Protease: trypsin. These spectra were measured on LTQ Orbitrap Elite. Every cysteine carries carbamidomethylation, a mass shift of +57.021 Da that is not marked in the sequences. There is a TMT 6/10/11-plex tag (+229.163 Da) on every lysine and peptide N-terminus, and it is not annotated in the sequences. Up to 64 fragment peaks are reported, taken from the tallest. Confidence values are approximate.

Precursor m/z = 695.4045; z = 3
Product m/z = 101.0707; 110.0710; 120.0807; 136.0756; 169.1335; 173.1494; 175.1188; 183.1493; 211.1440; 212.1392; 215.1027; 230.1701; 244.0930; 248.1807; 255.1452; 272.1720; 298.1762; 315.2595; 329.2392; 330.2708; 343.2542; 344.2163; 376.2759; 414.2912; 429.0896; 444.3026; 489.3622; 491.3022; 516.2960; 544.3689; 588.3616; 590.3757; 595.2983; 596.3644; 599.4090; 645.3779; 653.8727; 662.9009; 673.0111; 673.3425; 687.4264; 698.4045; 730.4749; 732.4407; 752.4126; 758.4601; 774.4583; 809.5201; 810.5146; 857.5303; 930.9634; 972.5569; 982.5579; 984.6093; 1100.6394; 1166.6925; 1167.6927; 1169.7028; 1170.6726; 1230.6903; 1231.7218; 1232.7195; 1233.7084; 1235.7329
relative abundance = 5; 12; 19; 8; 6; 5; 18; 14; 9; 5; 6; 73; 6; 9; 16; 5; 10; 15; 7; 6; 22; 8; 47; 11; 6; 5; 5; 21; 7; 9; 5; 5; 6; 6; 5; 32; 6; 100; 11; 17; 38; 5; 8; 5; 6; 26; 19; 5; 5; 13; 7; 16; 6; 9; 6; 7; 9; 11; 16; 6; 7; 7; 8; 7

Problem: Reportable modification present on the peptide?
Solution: No, none.

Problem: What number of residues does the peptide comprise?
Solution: 16 amino acid residues.

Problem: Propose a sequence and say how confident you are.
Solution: IASSGIVDQPLSPVDK
Confidence: secure

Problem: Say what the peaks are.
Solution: 230.1701 -> cleaved tag; 376.2759 -> y1; 687.4264 -> y4; 645.3779 -> b5; 758.4601 -> b6; 343.2542 -> b1; 491.3022 -> y2; 774.4583 -> y5; 972.5569 -> b8; 315.2595 -> a1; 857.5303 -> b7; 414.2912 -> b2; 298.1762 -> internal-PLS; 344.2163 -> y4^2+; 590.3757 -> y3; 101.0707 -> Imm-Q; 588.3616 -> b4

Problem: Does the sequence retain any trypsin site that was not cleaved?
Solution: No.